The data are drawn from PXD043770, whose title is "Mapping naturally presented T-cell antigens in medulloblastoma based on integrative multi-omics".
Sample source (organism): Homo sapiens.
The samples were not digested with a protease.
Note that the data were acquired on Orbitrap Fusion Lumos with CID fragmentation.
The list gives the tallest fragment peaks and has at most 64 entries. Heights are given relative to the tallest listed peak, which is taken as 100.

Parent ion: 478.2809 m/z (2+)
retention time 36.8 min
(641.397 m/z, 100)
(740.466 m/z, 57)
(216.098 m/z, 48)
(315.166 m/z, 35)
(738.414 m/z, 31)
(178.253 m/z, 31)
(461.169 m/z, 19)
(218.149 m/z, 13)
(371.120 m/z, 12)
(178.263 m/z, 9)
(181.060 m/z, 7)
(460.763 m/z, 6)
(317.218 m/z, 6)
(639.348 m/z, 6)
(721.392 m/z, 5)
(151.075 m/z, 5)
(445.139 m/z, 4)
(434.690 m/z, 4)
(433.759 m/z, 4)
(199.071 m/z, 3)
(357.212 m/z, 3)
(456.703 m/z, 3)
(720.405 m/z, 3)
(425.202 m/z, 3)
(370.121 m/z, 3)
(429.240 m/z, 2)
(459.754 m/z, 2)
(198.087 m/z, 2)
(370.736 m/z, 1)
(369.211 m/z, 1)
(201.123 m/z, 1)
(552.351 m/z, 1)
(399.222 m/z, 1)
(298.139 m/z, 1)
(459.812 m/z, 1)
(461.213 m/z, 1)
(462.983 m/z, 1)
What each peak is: b2-18 at 198.087, b2-17 at 199.071, y2-17 at 201.123, b2 at 216.098, y2 at 218.149, b3-17 at 298.139, b3 at 315.166, y3 at 317.218, y7^2 at 370.736, b8^2 at 433.759, internal PNIVK at 552.351, b6 at 639.348, y6 at 641.397, b7-18 at 720.405, b7-17 at 721.392, b7 at 738.414, y7 at 740.466
Proposed sequence: SQVPNIVKA, almost certain, 99%
PTMs: none | Chemical formula: C42H74N12O13 | Monoisotopic mass: 954.5498 Da | Intensity explained: 73% | Backbone bonds with an ion: 5 of 8 | Source protein: Cullin-associated NEDD8-dissociated protein 1 (CAND1, Q86VP6) | Protein positions: 430-438 | Measured neutral mass: 954.547 Da | Order taken from the database: S1-Q2, P4-I6